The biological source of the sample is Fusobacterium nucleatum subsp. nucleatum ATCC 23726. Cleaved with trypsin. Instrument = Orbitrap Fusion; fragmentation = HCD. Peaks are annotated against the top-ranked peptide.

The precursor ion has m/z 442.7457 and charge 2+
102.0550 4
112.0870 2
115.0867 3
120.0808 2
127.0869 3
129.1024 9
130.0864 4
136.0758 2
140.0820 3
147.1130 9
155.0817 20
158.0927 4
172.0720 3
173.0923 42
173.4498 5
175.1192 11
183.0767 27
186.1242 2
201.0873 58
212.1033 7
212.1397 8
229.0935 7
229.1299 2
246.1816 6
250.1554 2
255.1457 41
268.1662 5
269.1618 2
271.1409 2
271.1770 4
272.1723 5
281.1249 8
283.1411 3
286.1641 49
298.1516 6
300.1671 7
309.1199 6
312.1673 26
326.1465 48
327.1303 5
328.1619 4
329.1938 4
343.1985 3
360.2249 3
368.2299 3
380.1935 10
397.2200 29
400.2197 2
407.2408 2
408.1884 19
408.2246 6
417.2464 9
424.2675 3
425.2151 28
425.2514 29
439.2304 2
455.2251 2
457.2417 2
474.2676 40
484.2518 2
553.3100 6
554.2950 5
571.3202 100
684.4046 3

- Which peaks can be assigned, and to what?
  a1 (102.0550); internal PG-CO (127.0869); y1-H2O (129.1024); y1-NH3 (130.0864); y1 (147.1130); internal PG (155.0817); internal GN (172.0720); a2 (173.0923); b2-H2O (183.0767); b2 (201.0873); internal PGG (212.1033); internal GGN (229.0935); y2 (246.1816); internal IPG (268.1662); internal GNV (271.1409); y6(2+) (286.1641); internal PGGN (326.1465); internal GGNV (328.1619); y3-NH3 (343.1985); y3 (360.2249); y4-NH3 (400.2197); y4 (417.2464); internal PGGNV (425.2151); y5-NH3 (457.2417); y5 (474.2676); y6-NH3 (554.2950); y6 (571.3202); y7 (684.4046)

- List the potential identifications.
  EAIPGGNVK (confidence 99%)

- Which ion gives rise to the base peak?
  m/z 571.3202 is assigned as y6, that is, the last 6 residues (PGGNVK), charge 1+.

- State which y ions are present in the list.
  y1, y2, y3, y4, y5, y6 and y7.

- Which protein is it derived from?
  Large ribosomal subunit protein uL14 (rplN, Q8RIG5), residues 45 to 53.